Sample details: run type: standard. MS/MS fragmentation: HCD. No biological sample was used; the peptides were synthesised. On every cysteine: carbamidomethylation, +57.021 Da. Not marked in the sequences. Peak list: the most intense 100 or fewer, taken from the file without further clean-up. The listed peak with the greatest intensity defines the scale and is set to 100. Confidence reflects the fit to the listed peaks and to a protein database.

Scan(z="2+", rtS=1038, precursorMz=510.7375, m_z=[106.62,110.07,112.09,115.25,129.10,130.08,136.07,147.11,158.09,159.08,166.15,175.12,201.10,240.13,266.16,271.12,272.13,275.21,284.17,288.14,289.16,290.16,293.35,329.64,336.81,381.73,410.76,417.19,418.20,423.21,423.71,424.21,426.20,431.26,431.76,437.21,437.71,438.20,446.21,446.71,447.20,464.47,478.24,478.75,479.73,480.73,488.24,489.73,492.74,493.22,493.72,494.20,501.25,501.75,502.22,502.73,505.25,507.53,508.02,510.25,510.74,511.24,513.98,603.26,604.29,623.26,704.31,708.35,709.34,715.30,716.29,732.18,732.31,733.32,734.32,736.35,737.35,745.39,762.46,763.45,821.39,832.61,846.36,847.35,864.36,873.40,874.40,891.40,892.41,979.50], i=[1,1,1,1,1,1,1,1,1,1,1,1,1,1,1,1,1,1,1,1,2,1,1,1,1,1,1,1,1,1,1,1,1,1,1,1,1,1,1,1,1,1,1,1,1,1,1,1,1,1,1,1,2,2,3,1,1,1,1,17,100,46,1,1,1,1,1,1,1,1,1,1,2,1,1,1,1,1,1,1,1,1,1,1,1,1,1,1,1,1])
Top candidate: MREWENR [90%]
Chemical formula: C42H65N15O13S | Precursor error: -0.2 ppm | Matched intensity: 80% | Order not fixed by the main ion series: M1-R2
Matched peaks: y1 = 175.12, y2 = 289.16, y4 = 604.29, b2 = 288.14, b3 = 417.19, b4 = 603.26, b5 = 732.31, b6 = 846.36, y1-NH3 = 158.09, y2-NH3 = 272.13, y5-NH3 = 716.29, b2-NH3 = 271.12, b5-NH3 = 715.30, parent-NH3++ = 502.22, parent++ = 510.74, immonium R-NH3 = 112.09, parent-NH3++ isotope = 502.73, parent++ isotope = 511.24, b5 isotope = 733.32, b5 2nd isotope = 734.32